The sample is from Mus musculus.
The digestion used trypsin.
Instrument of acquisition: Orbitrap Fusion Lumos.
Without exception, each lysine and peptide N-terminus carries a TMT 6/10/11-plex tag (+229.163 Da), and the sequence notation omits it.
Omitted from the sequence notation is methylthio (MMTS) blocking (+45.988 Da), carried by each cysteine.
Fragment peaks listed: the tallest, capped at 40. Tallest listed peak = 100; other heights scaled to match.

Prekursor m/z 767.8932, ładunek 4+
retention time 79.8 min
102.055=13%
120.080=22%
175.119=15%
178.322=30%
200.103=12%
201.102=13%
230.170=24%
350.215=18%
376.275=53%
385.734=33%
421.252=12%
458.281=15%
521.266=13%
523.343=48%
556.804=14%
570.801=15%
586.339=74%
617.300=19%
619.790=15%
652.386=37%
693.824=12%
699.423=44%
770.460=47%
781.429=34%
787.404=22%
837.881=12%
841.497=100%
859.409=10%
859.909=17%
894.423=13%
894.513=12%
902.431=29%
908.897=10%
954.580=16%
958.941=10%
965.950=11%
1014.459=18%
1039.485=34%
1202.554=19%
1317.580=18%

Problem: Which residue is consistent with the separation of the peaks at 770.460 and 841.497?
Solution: The spacing of 71.037 matches alanine (A), whose residue mass is 71.037.

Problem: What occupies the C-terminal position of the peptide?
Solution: R (arginine).

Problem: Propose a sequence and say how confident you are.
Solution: VEQIAAIAQELNELDYHDAVNVNDR
Conf.: 0.99

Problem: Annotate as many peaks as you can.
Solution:
ion	m/z
b_6	841.497
b_3	586.339
b_5	770.460
b_4	699.423
y_9	1039.485
y_8	902.431
cleaved tag	230.170
y_7	787.404
y_10	1202.554
y_5	617.300
y_11	1317.580
b_7	954.580
y_1	175.119
b_2	458.281
E immonium	102.055
int. AQ	200.103